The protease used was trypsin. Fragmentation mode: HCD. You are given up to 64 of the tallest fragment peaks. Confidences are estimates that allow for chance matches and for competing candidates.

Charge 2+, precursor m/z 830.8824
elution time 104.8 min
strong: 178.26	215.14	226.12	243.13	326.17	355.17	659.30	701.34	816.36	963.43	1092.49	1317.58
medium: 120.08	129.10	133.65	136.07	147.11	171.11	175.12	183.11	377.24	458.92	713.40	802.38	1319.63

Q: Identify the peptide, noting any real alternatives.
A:
1) ELTPQEFDFMFEK	confident, 99%

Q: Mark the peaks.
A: {"y1 +K": 147.11, "y5": 701.34, "y6 +D": 816.36, "y7 +F": 963.43, "y8 +E": 1092.49, "y10 +PQ": 1317.58, "y10^2": 659.30, "b2 +EL": 243.13, "b3-H2O": 326.17, "a2": 215.14, "PQ internal": 226.12, "imm F": 120.08}

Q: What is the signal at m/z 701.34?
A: The peak at m/z 701.34 belongs to y5, i.e. the last 5 residues (FMFEK), charge 1+.